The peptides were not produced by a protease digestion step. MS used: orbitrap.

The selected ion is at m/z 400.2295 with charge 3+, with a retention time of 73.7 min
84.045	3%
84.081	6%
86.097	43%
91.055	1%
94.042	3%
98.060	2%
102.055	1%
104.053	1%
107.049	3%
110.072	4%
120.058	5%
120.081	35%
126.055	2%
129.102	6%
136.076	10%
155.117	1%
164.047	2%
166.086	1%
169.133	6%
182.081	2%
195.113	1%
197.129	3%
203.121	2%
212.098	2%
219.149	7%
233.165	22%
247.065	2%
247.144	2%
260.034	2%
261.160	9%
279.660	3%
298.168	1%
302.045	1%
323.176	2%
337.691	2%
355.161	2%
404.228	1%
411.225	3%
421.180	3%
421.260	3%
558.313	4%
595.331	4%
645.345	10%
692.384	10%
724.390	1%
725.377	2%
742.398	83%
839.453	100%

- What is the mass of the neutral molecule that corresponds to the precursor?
  With 1.00728 as the proton mass, (m/z − 1.00728) × 3 = 1197.667 Da.

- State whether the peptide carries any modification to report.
  Negative.

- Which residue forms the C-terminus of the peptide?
  It is phenylalanine (F).

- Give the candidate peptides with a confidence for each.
  LFVPPSHVRF [99%]

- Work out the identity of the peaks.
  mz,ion
86.10,imm(L/I)
110.07,imm(H)
120.08,imm(F)
166.09,y1
169.13,internal VP-CO
195.11,internal PP
197.13,internal VP
219.15,internal FV-CO
233.17,a2
247.14,internal FV
261.16,b2
279.66,y4^2
323.18,y5^2
404.23,y3-NH3
411.23,y7-H2O^2
558.31,y4
645.35,y5
724.39,y6-H2O
725.38,y6-NH3
742.40,y6
839.45,y7

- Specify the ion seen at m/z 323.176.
  The annotation at m/z 323.176 is y5^2, which stands for the last 5 residues (SHVRF), charge 2+.

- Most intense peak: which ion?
  Peak m/z 839.453 -> y7: the last 7 residues (PPSHVRF), charge 1+.